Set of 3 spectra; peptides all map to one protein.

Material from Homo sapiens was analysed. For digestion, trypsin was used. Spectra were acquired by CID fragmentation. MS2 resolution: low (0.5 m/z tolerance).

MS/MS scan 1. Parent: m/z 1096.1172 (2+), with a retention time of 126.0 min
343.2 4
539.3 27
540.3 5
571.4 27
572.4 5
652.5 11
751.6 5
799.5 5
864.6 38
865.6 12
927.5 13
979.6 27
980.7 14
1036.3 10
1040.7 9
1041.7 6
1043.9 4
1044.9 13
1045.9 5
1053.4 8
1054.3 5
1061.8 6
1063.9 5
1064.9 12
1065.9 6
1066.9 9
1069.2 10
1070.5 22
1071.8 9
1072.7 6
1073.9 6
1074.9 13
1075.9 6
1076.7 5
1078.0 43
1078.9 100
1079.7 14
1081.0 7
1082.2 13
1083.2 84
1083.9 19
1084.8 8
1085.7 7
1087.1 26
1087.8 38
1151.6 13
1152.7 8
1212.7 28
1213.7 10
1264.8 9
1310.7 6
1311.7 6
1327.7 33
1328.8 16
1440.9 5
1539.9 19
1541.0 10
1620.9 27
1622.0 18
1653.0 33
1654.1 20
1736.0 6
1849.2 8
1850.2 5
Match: (tmt)-ILDNNQLGDDLVLPGLPR
Est. probability: 0.99
Assignments: {"b1": 343.2, "y5": 539.3, "y5+i": 540.3, "b3": 571.4, "b3+i": 572.4, "y6": 652.5, "y7": 751.6, "b5": 799.5, "y8": 864.6, "y8+i": 865.6, "b6": 927.5, "y9": 979.6, "y9+i": 980.7, "b7": 1040.7, "b7+i": 1041.7, "p-18(2+)": 1087.1, "y11": 1151.6, "y11+i": 1152.7, "b9": 1212.7, "b9+i": 1213.7, "y12": 1264.8, "b10-17": 1310.7, "b10-17+i": 1311.7, "b10": 1327.7, "b10+i": 1328.8, "b11": 1440.9, "b12": 1539.9, "b12+i": 1541.0, "y15": 1620.9, "y15+i": 1622.0, "b13": 1653.0, "b13+i": 1654.1, "y16": 1736.0, "y17": 1849.2, "y17+i": 1850.2}

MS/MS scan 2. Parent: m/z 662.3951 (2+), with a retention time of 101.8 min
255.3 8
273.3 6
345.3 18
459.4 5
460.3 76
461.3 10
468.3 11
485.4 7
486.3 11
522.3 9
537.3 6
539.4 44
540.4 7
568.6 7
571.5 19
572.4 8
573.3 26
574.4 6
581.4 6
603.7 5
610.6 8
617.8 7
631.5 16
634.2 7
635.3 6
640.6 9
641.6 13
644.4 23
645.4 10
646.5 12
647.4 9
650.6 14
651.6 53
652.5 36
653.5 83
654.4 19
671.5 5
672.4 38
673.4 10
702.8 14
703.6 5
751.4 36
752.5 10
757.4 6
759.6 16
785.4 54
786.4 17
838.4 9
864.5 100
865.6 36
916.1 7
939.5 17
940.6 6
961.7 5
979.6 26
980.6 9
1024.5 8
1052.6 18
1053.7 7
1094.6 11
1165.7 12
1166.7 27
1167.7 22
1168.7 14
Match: (tmt)-DDLVLPGLPR
Est. probability: 0.99
Assignments: {"b1": 345.3, "b2": 460.3, "b2+i": 461.3, "y5-17": 522.3, "y5": 539.4, "y5+i": 540.4, "b3": 573.3, "b3+i": 574.4, "a4": 644.4, "p-18(2+)": 653.5, "b4": 672.4, "b4+i": 673.4, "y7": 751.4, "y7+i": 752.5, "a5": 757.4, "b5": 785.4, "b5+i": 786.4, "y8": 864.5, "y8+i": 865.6, "b7": 939.5, "b7+i": 940.6, "y9-18": 961.7, "y9": 979.6, "y9+i": 980.6, "a8": 1024.5, "b8": 1052.6, "b8+i": 1053.7}

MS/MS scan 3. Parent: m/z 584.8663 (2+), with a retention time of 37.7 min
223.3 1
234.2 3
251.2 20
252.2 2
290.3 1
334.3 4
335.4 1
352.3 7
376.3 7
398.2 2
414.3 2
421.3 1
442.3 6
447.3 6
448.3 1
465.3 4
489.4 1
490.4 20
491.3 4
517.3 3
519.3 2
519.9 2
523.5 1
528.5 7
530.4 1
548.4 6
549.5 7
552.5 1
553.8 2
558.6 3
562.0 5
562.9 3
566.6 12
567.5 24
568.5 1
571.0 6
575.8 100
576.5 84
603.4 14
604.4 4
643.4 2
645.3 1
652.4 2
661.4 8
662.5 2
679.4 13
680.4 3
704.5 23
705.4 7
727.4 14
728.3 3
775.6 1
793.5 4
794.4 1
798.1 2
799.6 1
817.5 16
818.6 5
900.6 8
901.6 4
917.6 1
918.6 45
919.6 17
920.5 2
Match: LHTLTLNK(tmt)
Est. probability: 0.99
Assignments: {"b2-17": 234.2, "b2": 251.2, "b3-18": 334.3, "b3": 352.3, "y1": 376.3, "b4-18": 447.3, "b4-18+i": 448.3, "b4": 465.3, "y2": 490.4, "y2+i": 491.3, "y7(2+)": 528.5, "b5-18": 548.4, "p-18(2+)": 575.8, "y3": 603.4, "y3+i": 604.4, "b6-18": 661.4, "b6-18+i": 662.5, "b6": 679.4, "b6+i": 680.4, "y4": 704.5, "y4+i": 705.4, "b7": 793.5, "b7+i": 794.4, "y5": 817.5, "y5+i": 818.6, "y6-18": 900.6, "y6": 918.6, "y6+i": 919.6}

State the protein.
Leucine-rich melanocyte differentiation-associated protein (LRMDA, Q9H2I8).

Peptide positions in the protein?
ILDNNQLGDDLVLPGLPR (31-48), DDLVLPGLPR (39-48), LHTLTLNK (49-56).

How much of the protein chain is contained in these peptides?
Coverage: 26 of 198 residues, 13%.